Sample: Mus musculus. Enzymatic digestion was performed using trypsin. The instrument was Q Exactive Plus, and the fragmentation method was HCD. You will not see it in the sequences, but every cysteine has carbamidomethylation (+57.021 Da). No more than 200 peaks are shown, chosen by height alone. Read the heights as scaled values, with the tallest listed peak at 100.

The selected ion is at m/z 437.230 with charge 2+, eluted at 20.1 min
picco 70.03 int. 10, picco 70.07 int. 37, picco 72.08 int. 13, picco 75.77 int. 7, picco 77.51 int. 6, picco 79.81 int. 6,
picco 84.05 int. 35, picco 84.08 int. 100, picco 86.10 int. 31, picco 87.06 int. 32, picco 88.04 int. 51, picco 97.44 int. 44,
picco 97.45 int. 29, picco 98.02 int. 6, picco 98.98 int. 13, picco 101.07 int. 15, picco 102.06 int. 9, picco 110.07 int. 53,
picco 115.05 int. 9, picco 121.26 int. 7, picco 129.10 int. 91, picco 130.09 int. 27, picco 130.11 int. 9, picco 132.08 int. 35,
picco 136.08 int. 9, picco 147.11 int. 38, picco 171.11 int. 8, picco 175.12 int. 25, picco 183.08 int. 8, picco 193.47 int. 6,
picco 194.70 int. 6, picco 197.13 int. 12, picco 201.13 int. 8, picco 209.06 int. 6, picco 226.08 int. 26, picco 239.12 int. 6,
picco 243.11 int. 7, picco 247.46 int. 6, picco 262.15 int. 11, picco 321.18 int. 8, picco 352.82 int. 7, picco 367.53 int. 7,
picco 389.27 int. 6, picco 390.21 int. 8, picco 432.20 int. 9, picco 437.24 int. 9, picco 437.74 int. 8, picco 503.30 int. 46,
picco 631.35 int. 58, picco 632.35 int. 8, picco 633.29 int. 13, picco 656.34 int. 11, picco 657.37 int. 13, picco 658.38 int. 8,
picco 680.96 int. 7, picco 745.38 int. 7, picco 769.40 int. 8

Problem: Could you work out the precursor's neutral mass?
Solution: It comes to 872.445 Da, via (m/z − 1.00728) × 2.

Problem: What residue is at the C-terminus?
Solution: It is arginine (R).

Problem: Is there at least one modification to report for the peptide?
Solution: No, none to report.

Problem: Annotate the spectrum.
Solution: y1 (175.12), y2 (262.15), y3 (390.21), y4 (503.30), y5 (631.35), b2 (243.11), b2-NH3 (226.08), a1 (87.06), imm(Q-NH3) (84.05), imm(L/I) (86.10), imm(Q) (101.07), y5 isotope (632.35)

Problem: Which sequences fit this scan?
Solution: NQQLQSR
Certainty: high, 99%

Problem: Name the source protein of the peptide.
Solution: SLIT-ROBO Rho GTPase-activating protein 1 (Srgap1, Q91Z69), residues 359 to 365.

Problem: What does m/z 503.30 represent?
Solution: At m/z 503.30 the ion is y4, which denotes the last 4 residues (LQSR), charge 1+.

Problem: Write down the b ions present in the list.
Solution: b2.

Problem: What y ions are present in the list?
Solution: y1, y2, y3, y4 and y5.